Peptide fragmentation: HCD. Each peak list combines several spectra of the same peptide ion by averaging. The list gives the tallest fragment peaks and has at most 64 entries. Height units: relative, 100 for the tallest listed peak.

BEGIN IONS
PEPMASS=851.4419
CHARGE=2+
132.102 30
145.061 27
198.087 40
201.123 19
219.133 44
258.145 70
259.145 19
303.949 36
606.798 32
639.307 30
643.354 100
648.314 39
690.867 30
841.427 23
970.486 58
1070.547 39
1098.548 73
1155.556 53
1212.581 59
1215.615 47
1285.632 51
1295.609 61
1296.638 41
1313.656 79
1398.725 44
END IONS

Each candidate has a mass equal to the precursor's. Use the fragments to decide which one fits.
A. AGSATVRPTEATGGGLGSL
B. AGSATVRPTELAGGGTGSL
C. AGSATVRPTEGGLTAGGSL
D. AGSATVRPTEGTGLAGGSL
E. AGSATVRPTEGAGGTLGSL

E; AGSATVRPTEGAGGTLGSL. Matched b and y fragment ions: 7 for A, 6 for B, 6 for C, 6 for D and 11 for E.

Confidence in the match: secure
Identified fragments:
m/z 132.10: y1
m/z 145.06: internal GS
m/z 198.09: b3-H2O
m/z 201.12: y2-H2O
m/z 219.13: y2
m/z 258.15: y3-H2O
m/z 259.15: y3-H2O isotope
m/z 606.80: b14++
m/z 643.35: b7
m/z 648.31: b15-H2O++
m/z 841.43: b9
m/z 970.49: b10
m/z 1070.55: a12
m/z 1098.55: b12
m/z 1155.56: b13
m/z 1212.58: b14
m/z 1215.62: y13
m/z 1285.63: a15
m/z 1295.61: b15-H2O
m/z 1296.64: b15-NH3
m/z 1313.66: b15
m/z 1398.73: y15-NH3